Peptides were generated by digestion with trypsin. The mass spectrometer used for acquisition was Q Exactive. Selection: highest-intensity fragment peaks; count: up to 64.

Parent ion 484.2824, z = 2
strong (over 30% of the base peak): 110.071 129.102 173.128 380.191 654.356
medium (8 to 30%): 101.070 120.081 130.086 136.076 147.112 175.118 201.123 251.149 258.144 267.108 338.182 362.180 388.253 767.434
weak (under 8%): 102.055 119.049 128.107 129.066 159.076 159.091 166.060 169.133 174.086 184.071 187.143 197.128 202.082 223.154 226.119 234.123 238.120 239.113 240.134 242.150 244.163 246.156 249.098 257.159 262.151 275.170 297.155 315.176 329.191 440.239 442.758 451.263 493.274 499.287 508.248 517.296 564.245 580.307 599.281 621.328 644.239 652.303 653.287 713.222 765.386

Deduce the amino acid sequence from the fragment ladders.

Precursor neutral mass is 966.550 Da (m/z 484.2824, charge state 2+).

y ladder, starting at 19.018 for water plus a proton, read from the C-terminus:
y1 147.112: +128.094 = K
y2 275.170: +128.058 = Q
y3 388.253: +113.083 = L/I
y4 517.296: +129.043 = E
y5 654.356: +137.060 = H
y6 767.434: +113.078 = L/I
Gap from the last y ion to MH+: 200.12 = perhaps L/I + S, or T + V (order unknown)

b series, read from the N-terminus, beginning at a proton (1.007):
b2 201.123: +200.116 = perhaps L/I + S, or T + V (order unknown)
b4 451.263: +250.140 = perhaps H + L/I (order unknown)
b5 580.307: +129.044 = E
Remainder from the last b ion to MH+ minus water: 369.24 = an unread stretch

These steps get as far as [gap 200.116]LHELQK, leaving the gaps open. L stands for leucine or isoleucine, which have the same mass.

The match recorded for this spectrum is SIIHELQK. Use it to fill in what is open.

SI weighs 200.116, for the gap of 200.116.
The peptide's calculated mass is 966.550 Da.

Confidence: 99%
Fragment matches:
m/z 173.128: a2
m/z 110.071: Imm-H
m/z 654.356: y5
m/z 129.102: y1-18
m/z 380.191: int. IHE
m/z 147.112: y1
m/z 130.086: y1-17
m/z 267.108: int. HE
m/z 201.123: b2
m/z 767.434: y6
m/z 251.149: int. IH
m/z 362.180: int. IHE-18
m/z 101.070: Imm-Q
m/z 388.253: y3
m/z 258.144: y2-17
m/z 517.296: y4
m/z 102.055: Imm-E
m/z 580.307: b5
m/z 508.248: int. HELQ
m/z 239.113: int. HE-28
m/z 275.170: y2
m/z 499.287: y4-18
m/z 493.274: int. IIHE
m/z 249.098: int. HE-18
m/z 451.263: b4
m/z 223.154: int. IH-28
m/z 242.150: int. LQ
m/z 257.159: y2-18